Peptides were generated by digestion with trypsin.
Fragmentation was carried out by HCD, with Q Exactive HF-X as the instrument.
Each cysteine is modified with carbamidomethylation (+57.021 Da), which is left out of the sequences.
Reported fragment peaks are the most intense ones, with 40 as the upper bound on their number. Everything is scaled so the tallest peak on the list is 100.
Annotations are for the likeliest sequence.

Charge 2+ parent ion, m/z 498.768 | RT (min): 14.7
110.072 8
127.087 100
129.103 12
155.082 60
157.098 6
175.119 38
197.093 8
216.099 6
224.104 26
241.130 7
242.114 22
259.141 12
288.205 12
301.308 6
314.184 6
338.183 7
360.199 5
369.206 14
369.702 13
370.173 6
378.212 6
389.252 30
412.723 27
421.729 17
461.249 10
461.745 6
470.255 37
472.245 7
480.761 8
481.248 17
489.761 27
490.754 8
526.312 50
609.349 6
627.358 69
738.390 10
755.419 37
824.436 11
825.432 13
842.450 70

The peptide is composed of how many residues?
Residues: 9.

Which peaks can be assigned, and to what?
y1+ (175.119), y2+ (288.205), y3+ (389.252), y4+ (526.312), y5+ (627.358), y5++ (314.184), y6+ (755.419), y6++ (378.212), y7+ (842.450), y7++ (421.729), y8++ (470.255), b2+ (155.082), b3+ (242.114), b4+ (370.173), y5-H2O+ (609.349), y6-NH3+ (738.390), y6-H2O++ (369.206), y6-NH3++ (369.702), y7-H2O+ (824.436), y7-NH3+ (825.432), y7-H2O++ (412.723), y8-H2O++ (461.249), y8-NH3++ (461.745), b3-H2O+ (224.104), a2+ (127.087), parent-H2O++ (489.761), int(SQ) (216.099), imm. H (110.072)

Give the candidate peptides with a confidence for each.
GPSQTHTIR
Chance of being right: 0.99

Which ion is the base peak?
m/z 127.087 is labelled a2+, which refers to the first 2 residues (GP), charge 1+, minus CO.